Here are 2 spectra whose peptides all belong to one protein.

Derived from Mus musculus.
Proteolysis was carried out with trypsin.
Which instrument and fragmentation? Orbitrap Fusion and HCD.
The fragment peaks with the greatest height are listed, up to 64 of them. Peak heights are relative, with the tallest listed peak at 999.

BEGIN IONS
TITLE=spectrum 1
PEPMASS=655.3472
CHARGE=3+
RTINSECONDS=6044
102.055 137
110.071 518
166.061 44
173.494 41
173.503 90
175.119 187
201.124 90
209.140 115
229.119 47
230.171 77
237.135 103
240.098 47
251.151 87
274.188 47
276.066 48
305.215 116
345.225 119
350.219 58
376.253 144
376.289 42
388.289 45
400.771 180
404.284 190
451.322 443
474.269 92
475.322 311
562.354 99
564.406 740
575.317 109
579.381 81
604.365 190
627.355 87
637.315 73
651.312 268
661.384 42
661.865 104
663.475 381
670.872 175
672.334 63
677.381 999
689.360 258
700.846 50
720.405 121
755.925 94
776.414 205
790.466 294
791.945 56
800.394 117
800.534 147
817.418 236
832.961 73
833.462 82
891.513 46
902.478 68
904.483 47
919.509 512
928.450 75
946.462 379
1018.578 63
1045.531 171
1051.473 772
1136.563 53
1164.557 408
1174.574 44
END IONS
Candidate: [TMTpro]-VASDLEVEQNTEAVR
Posterior probability: 0.99
Not ruled out: n/a
Fragment assignments:
102.055	E immonium
175.119	y1
274.188	y2
305.215	intact tag
345.225	y3
376.289	a1
404.284	b1
474.269	y4
475.322	b2
562.354	b3
575.317	y5
672.334	y6-NH3
677.381	b4
689.360	y6
790.466	b5
800.394	y7-NH3
817.418	y7
891.513	a6
919.509	b6
928.450	y8-H2O
946.462	y8
1018.578	b7
1045.531	y9
1174.574	y10

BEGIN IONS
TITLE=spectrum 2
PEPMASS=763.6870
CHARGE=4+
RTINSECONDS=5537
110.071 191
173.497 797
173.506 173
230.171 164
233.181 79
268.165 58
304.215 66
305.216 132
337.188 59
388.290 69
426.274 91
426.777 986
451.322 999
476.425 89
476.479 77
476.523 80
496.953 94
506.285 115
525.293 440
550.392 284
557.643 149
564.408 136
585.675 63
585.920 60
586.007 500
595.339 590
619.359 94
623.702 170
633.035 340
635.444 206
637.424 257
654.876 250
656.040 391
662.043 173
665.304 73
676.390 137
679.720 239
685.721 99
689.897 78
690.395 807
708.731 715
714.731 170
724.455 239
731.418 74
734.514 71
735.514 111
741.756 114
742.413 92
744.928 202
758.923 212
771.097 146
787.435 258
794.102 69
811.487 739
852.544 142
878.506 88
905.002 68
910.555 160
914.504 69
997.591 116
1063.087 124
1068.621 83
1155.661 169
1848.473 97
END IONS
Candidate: [TMTpro]-K[TMTpro]DPSSNAAHGPLLSASVSSSVK[TMTpro]
Posterior probability: 0.99
Not ruled out: n/a
Fragment assignments:
110.071	H immonium
268.165	internal GPL
305.216	intact tag
426.777	b2^2
451.322	y1
506.285	b9^3
525.293	b10^3
550.392	y2
557.643	b11^3
595.339	b12^3
619.359	b6^2
633.035	b13^3
637.424	y3
654.876	b7^2
662.043	b14^3
685.721	b15^3
690.395	b8^2
714.731	b16^3
724.455	y4
758.923	b9^2
787.435	b10^2
811.487	y5
852.544	b2
910.555	y6
997.591	y7
1063.087	b16-NH3^2
1068.621	y8
1155.661	y9

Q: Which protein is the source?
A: Anillin (Anln, Q8K298).

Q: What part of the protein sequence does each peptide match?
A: KDPSSNAAHGPLLSASVSSSVK (269-290), VASDLEVEQNTEAVR (529-543).

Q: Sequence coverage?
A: covered=37; length=1121 residues; coverage=3%